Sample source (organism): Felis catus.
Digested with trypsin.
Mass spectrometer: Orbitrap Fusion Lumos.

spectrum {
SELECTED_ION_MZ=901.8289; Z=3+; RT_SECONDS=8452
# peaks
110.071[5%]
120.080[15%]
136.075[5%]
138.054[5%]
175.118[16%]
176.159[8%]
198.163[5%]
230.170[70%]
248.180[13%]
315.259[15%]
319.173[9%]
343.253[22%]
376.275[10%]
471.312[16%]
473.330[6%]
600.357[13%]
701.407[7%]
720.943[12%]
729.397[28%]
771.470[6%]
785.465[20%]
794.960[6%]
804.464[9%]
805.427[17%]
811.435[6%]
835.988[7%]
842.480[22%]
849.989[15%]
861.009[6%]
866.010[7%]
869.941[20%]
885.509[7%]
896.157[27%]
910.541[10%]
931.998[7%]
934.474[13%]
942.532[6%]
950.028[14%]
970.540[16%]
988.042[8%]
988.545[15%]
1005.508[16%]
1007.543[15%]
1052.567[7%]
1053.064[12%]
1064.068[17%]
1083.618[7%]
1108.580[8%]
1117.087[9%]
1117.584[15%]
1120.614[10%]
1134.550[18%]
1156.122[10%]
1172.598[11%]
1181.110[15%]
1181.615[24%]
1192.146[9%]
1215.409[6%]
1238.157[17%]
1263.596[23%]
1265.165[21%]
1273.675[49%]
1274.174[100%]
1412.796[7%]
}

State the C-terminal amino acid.
R, that is, arginine.

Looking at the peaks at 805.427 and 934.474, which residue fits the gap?
Gap of 129.047 observed, consistent with residue mass 129.043 for glutamate (E).

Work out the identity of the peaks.
y1 175.118, y7 805.427, y8 934.474, y9 1005.508, y10 1134.550, y11 1263.596, y15++ 988.042, y16++ 1052.567, y17++ 1117.087, y18++ 1181.110, b1 343.253, b2 471.312, b3 600.357, b4 729.397, b5 842.480, b6 970.540, b7 1083.618, b8++ 720.943, b9++ 785.465, b10++ 849.989, b11++ 885.509, b12++ 950.028, b14++ 1064.068, b15++ 1120.614, b16++ 1156.122, y17-NH3++ 1108.580, y18-NH3++ 1172.598, a1 315.259, a4 701.407, prec-NH3+++ 896.157, Imm-F 120.080, intact tag 230.170, y15++ isotope 988.545, y16++ isotope 1053.064, y17++ isotope 1117.584, y18++ isotope 1181.615

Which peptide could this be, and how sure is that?
1. (tmt)-LQEEIQLK(tmt)EEAENNLAAFR, 0.99

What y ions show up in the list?
y1, y7, y8, y9, y10, y11, y15, y16, y17 and y18.